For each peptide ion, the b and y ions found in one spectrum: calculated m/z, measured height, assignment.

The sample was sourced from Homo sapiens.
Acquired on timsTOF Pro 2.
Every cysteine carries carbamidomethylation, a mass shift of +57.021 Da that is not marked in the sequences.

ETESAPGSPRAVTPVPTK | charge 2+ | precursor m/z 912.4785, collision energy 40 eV
ion at 345.213, 767 y3; ion at 447.172, 835 b4; ion at 518.209, 1000 b5; ion at 1065.641, 553 y10; ion at 1283.623, 485 b13; ion at 1306.748, 281 y13

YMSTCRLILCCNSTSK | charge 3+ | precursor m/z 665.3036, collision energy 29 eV
ion at 295.111, 97 b2; ion at 335.193, 157 y3; ion at 348.653, 314 y6²⁺; ion at 382.143, 176 b3; ion at 400.165, 295 b6²⁺; ion at 422.225, 190 y4; ion at 428.668, 196 y7²⁺; ion at 456.707, 196 b7²⁺; ion at 513.249, 151 b8²⁺; ion at 536.267, 124 y5;
ion at 569.791, 101 b9²⁺; ion at 676.345, 167 y11²⁺; ion at 696.298, 41 y6; ion at 756.360, 213 y12²⁺; ion at 799.323, 25 b6; ion at 806.884, 246 y13²⁺; ion at 830.359, 221 b13²⁺; ion at 850.400, 1000 y14²⁺; ion at 856.329, 182 y7; ion at 912.407, 114 b7;
ion at 915.920, 479 y15²⁺; ion at 969.413, 225 y8; ion at 1025.491, 120 b8; ion at 1138.575, 48 b9; ion at 1195.581, 85 y10; ion at 1298.605, 134 b10

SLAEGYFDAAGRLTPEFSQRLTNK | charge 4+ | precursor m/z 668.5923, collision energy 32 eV
ion at 201.123, 737 b2; ion at 610.325, 686 y10²⁺; ion at 631.389, 340 y5; ion at 823.952, 428 y14²⁺; ion at 846.479, 222 y7; ion at 859.471, 387 y15²⁺; ion at 894.989, 474 y16²⁺; ion at 952.503, 1000 y17²⁺; ion at 1026.037, 577 y18²⁺; ion at 1136.079, 557 y20²⁺;
ion at 1219.643, 119 y10

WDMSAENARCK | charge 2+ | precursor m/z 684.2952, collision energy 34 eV
ion at 302.114, 750 b2; ion at 307.143, 579 y2; ion at 463.245, 1000 y3; ion at 648.325, 550 y5; ion at 848.404, 264 y7; ion at 935.436, 379 y8; ion at 1066.477, 407 y9; ion at 1181.504, 557 y10

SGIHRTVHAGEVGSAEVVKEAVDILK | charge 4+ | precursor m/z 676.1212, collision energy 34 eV
ion at 258.145, 136 b3; ion at 260.197, 178 y2; ion at 373.281, 323 y3; ion at 394.232, 325 y7²⁺; ion at 444.744, 403 b8²⁺; ion at 458.279, 290 y8²⁺; ion at 480.262, 309 b9²⁺; ion at 488.308, 293 y4; ion at 507.813, 426 y9²⁺; ion at 508.773, 229 b10²⁺;
ion at 557.348, 162 y10²⁺; ion at 573.294, 733 b11²⁺; ion at 587.376, 347 y5; ion at 622.828, 347 b12²⁺; ion at 651.339, 555 b13²⁺; ion at 652.353, 112 b6; ion at 657.387, 279 y12²⁺; ion at 658.413, 377 y6; ion at 694.855, 316 b14²⁺; ion at 729.414, 382 y14²⁺;
ion at 730.374, 293 b15²⁺; ion at 751.421, 199 b7; ion at 778.948, 330 y15²⁺; ion at 787.456, 920 y7; ion at 794.895, 1000 b16²⁺; ion at 843.470, 187 y16²⁺; ion at 844.429, 375 b17²⁺; ion at 871.980, 312 y17²⁺; ion at 888.480, 232 b8; ion at 893.963, 403 b18²⁺;
ion at 907.499, 335 y18²⁺; ion at 915.551, 518 y8; ion at 958.011, 30 b19²⁺; ion at 959.517, 148 b9; ion at 1014.619, 312 y9; ion at 1113.688, 56 y10; ion at 1165.098, 126 b23²⁺; ion at 1222.666, 253 y23²⁺; ion at 1242.730, 105 y11; ion at 1244.649, 157 b12;
ion at 1588.783, 134 b16

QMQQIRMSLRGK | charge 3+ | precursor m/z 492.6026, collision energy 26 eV
ion at 260.106, 449 b2; ion at 360.235, 108 y3; ion at 388.165, 56 b3; ion at 424.250, 229 y7²⁺; ion at 473.319, 281 y4; ion at 480.792, 570 y8²⁺; ion at 544.821, 628 y9²⁺; ion at 560.352, 201 y5; ion at 608.851, 1000 y10²⁺; ion at 636.837, 179 b10²⁺;
ion at 674.371, 270 y11²⁺; ion at 691.392, 89 y6; ion at 847.493, 89 y7

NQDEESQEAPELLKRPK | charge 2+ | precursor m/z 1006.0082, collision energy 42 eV
ion at 244.166, 1000 y2; ion at 616.221, 396 b5; ion at 641.446, 537 y5; ion at 831.312, 188 b7; ion at 883.572, 678 y7; ion at 960.354, 248 b8; ion at 980.625, 550 y8; ion at 1031.391, 645 b9; ion at 1051.662, 409 y9; ion at 1180.705, 322 y10;
ion at 1257.487, 389 b11

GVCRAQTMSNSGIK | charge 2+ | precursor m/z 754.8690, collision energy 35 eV
ion at 317.218, 461 y3; ion at 605.325, 520 y6; ion at 672.325, 265 b6; ion at 736.366, 745 y7; ion at 773.372, 784 b7; ion at 837.413, 529 y8; ion at 904.413, 1000 b8; ion at 965.472, 931 y9; ion at 991.445, 510 b9; ion at 1036.509, 755 y10;
ion at 1192.520, 765 b11; ion at 1249.541, 245 b12

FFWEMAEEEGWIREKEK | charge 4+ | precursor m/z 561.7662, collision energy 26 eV
ion at 267.150, 545 y4²⁺; ion at 295.144, 269 b2; ion at 404.250, 372 y3; ion at 481.223, 47 b3; ion at 494.782, 409 y7²⁺; ion at 523.293, 415 y8²⁺; ion at 587.814, 1000 y9²⁺; ion at 610.266, 299 b4; ion at 652.336, 402 y10²⁺; ion at 689.394, 146 y5;
ion at 716.857, 867 y11²⁺; ion at 741.307, 469 b5; ion at 752.376, 395 y12²⁺; ion at 802.478, 296 y6; ion at 812.344, 229 b6; ion at 817.896, 236 y13²⁺; ion at 882.417, 309 y14²⁺; ion at 941.386, 163 b7

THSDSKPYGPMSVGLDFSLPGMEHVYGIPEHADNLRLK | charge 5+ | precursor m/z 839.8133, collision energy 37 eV
ion at 239.114, 1000 b2; ion at 416.298, 657 y3; ion at 483.778, 436 y8²⁺; ion at 487.222, 105 b9²⁺; ion at 596.825, 561 y10²⁺; ion at 601.269, 444 b11²⁺; ion at 643.425, 230 y5; ion at 644.785, 431 b12²⁺; ion at 656.300, 476 b6; ion at 694.319, 536 b13²⁺;
ion at 722.830, 407 b14²⁺; ion at 758.452, 226 y6; ion at 763.410, 524 y13²⁺; ion at 779.372, 113 b15²⁺; ion at 812.944, 286 y14²⁺; ion at 829.489, 294 y7; ion at 836.885, 452 b16²⁺; ion at 881.473, 391 y15²⁺; ion at 916.416, 496 b8; ion at 953.936, 431 b18²⁺;
ion at 966.548, 210 y8; ion at 1010.478, 335 b19²⁺; ion at 1040.026, 286 y18²⁺; ion at 1087.515, 230 b21²⁺; ion at 1088.552, 452 y19²⁺; ion at 1145.094, 117 y20²⁺; ion at 1188.610, 351 y21²⁺; ion at 1192.643, 367 y10; ion at 1217.556, 476 b23²⁺